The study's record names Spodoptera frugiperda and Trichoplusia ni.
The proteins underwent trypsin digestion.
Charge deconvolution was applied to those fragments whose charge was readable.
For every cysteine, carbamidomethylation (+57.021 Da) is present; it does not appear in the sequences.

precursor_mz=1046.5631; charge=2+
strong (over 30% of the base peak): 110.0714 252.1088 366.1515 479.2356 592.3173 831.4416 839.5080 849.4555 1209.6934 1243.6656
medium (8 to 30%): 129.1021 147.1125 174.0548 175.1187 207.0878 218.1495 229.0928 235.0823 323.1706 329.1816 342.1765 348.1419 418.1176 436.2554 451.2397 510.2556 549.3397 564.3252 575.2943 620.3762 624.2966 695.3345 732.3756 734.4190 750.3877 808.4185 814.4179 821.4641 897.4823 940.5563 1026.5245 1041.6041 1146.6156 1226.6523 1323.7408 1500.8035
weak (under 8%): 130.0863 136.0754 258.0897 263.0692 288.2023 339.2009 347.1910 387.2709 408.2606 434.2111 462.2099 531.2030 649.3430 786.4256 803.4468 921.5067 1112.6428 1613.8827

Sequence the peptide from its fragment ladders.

The 2+ precursor ion, m/z 1046.5631, has neutral mass 2091.112 Da.

y series, read from the C-terminus, beginning at water plus a proton (19.018):
y1 147.1125: +128.0947 = K
y2 218.1495: +71.0370 = A
y3 347.1910: +129.0415 = E
y4 510.2556: +163.0646 = Y
y5 624.2966: +114.0410 = N
y6 695.3345: +71.0379 = A
y7 808.4185: +113.0840 = L/I
y8 921.5067: +113.0882 = L/I
y10 1146.6156: +225.1089 = a gap consistent with P + Q
y11 1243.6656: +97.0500 = P
y ion 1500.8035: +257.1379 = a gap consistent with E + K, or R + T
y ion 1613.8827: +113.0792 = L/I
Step from the last y ion to MH+: 478.24 = an unread stretch

b series (read from the N-terminus; start 1.007, a proton):
b2 252.1088: +251.1015 = a gap consistent with H + N
b3 366.1515: +114.0427 = N
b4 479.2356: +113.0841 = L/I
b5 592.3173: +113.0817 = L/I
b6 649.3430: +57.0257 = G
b7 750.3877: +101.0447 = T
b8 849.4555: +99.0678 = V

So far the sequence reads <gap 251.1015>NLLGTVP<gap 225.1089>LLANYEAK, with masses in place of the unread parts. Mass does not tell L from I, so L stands for either.

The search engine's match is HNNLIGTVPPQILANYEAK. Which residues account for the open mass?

HN weighs 251.102, for the gap of 251.1015.
PQ weighs 225.111, for the gap of 225.1089.
The peptide's calculated mass is 2091.111 Da.

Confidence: near certain
Fragment ions: 147.1125 y1; 218.1495 y2; 347.1910 y3; 510.2556 y4; 624.2966 y5; 695.3345 y6; 808.4185 y7; 921.5067 y8; 1146.6156 y10; 1243.6656 y11; 1500.8035 y14; 1613.8827 y15; 252.1088 b2; 366.1515 b3; 479.2356 b4; 592.3173 b5; 649.3430 b6; 750.3877 b7; 849.4555 b8; 129.1021 y1-H2O; 130.0863 y1-NH3; 329.1816 y3-H2O; 235.0823 b2-NH3; 348.1419 b3-H2O; 462.2099 b4-NH3; 575.2943 b5-NH3; 732.3756 b7-H2O; 831.4416 b8-H2O; 451.2397 a4; 564.3252 a5; 821.4641 a8; 229.0928 int NN; 323.1706 int PPQ; 339.2009 int PQI; 342.1765 int NNL; 436.2554 int PPQI; 549.3397 int PPQIL; 620.3762 int PPQILA; 110.0714 imm. H; 136.0754 imm. Y